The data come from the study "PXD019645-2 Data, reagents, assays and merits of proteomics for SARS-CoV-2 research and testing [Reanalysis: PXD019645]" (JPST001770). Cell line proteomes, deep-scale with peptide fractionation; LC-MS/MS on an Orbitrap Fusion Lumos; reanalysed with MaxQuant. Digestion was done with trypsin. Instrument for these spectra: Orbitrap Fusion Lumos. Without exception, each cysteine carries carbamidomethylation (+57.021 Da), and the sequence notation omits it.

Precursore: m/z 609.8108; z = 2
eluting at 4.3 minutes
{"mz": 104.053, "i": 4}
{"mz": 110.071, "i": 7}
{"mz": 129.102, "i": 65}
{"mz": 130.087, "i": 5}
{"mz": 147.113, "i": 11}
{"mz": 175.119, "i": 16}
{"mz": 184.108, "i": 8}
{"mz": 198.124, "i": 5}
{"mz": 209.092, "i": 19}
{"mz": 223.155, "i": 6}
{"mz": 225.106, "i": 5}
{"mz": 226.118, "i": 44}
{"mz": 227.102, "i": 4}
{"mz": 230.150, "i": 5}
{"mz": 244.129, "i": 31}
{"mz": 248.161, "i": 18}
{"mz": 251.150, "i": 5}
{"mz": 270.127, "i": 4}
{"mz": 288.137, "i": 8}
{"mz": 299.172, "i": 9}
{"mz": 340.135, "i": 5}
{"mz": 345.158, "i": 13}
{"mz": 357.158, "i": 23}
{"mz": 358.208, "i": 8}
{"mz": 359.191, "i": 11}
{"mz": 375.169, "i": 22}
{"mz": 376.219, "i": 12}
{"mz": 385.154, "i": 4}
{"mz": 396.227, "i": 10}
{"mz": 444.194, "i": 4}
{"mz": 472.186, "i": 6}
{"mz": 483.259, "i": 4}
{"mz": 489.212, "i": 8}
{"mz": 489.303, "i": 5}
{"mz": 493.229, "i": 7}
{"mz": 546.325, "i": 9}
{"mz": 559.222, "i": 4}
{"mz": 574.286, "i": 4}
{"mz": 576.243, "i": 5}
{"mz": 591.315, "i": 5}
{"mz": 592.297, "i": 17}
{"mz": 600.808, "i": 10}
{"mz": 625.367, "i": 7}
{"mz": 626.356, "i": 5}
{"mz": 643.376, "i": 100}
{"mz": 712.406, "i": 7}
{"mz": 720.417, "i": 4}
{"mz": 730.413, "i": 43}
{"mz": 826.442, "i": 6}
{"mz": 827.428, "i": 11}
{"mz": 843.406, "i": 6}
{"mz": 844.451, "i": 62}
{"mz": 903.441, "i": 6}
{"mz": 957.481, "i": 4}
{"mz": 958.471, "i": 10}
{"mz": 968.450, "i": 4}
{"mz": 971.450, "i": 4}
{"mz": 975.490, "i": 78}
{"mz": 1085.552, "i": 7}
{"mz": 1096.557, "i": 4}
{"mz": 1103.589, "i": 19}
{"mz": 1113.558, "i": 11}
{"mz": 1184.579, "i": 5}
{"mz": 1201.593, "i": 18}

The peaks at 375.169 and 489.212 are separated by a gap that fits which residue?
The interval measures 114.043 and matches asparagine (N), residue mass 114.043.

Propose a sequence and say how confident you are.
DKMNSPGLQTK [very strong]

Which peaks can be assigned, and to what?
m/z 147.113: y1
m/z 248.161: y2
m/z 376.219: y3
m/z 489.303: y4
m/z 546.325: y5
m/z 643.376: y6
m/z 730.413: y7
m/z 844.451: y8
m/z 975.490: y9
m/z 1103.589: y10
m/z 244.129: b2
m/z 375.169: b3
m/z 489.212: b4
m/z 576.243: b5
m/z 843.406: b8
m/z 129.102: y1-H2O
m/z 130.087: y1-NH3
m/z 230.150: y2-H2O
m/z 358.208: y3-H2O
m/z 359.191: y3-NH3
m/z 625.367: y6-H2O
m/z 626.356: y6-NH3
m/z 826.442: y8-H2O
m/z 827.428: y8-NH3
m/z 957.481: y9-H2O
m/z 958.471: y9-NH3
m/z 226.118: b2-H2O
m/z 227.102: b2-NH3
m/z 357.158: b3-H2O
m/z 472.186: b4-NH3
m/z 559.222: b5-NH3
m/z 600.808: prec-H2O²⁺
m/z 299.172: int. GLQ
m/z 396.227: int. PGLQ
m/z 104.053: immonium M

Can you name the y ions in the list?
y1, y2, y3, y4, y5, y6, y7, y8, y9 and y10.

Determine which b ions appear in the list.
b2, b3, b4, b5 and b8.

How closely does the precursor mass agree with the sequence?
Computed m/z 609.8110, giving -0.3 ppm error.

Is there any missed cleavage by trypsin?
1: after K2.